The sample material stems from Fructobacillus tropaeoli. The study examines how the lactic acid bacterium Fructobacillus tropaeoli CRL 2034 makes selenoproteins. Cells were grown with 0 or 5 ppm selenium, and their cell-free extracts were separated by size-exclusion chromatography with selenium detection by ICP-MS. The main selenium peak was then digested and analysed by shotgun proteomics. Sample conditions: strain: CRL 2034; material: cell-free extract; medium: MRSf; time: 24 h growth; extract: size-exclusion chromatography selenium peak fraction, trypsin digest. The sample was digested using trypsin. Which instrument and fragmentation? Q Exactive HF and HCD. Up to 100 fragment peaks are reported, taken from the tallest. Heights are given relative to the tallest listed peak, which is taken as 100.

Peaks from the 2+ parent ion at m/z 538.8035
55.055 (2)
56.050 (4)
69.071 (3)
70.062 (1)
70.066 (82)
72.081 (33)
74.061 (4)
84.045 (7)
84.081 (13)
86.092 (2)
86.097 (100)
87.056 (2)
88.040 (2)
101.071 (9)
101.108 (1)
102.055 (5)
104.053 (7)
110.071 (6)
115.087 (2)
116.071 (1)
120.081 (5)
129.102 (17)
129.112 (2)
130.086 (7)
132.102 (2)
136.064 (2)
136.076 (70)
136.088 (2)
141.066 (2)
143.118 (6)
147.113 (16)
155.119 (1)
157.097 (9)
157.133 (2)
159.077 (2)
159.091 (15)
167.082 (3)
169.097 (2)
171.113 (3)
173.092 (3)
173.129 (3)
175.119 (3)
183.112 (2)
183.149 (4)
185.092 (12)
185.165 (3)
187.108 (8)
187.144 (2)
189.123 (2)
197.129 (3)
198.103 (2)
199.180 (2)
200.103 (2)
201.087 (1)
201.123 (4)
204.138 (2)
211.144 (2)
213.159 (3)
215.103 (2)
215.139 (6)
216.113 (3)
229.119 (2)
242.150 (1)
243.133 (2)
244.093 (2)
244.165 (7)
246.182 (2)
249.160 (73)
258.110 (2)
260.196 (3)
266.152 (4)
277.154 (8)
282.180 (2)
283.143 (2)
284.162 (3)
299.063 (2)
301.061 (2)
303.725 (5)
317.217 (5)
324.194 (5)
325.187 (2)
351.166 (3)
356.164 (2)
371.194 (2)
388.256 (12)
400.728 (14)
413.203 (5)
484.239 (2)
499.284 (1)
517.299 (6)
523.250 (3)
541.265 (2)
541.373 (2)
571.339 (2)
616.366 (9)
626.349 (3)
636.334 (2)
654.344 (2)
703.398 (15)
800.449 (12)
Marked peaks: 147.11 [y1 +K], 260.20 [y2 +L], 317.22 [y3 +G], 388.26 [y4 +A], 517.30 [y5 +E], 616.37 [y6 +V], 703.40 [y7 +S], 800.45 [y8 +P], 400.73 [y8^2], 277.15 [b2 +YI], 129.10 [y1-H2O], 130.09 [y1-NH3], 499.28 [y5-H2O], 249.16 [a2], 143.12 [internal GL-CO], 157.10 [internal PS-CO], 167.08 [internal PS-H2O], 169.10 [internal SV-H2O], 171.11 [internal GL], 173.09 [internal EA-CO], 183.15 [internal IP-CO], 185.09 [internal PS], 187.11 [internal SV], 201.09 [internal EA], 201.12 [internal VE-CO], 211.14 [internal IP], 229.12 [internal VE], 242.15 [internal AGL], 258.11 [internal EAG], 266.15 [internal PSV-H2O], 284.16 [internal PSV], 371.19 [internal EAGL], 413.20 [internal PSVE], 484.24 [internal PSVEA], 70.07 [P immonium], 72.08 [V immonium], 84.05 [E-H2O immonium], 84.08 [K-NH3 immonium], 86.10 [L/I immonium], 101.11 [K immonium], 102.06 [E immonium], 136.08 [Y immonium]
Suggested sequence: YIPSVEAGLK
Reliability: 99%
Chemical formula: C50H81N11O15 | Monoisotopic mass: 1075.5914 Da | Bonds covered: 8 of 9 | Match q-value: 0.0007 | Source protein: Elongation factor G (fusA, A0A3F3HA15) | Protein's organism: Fructobacillus tropaeoli | Termini: one end was not made by the enzyme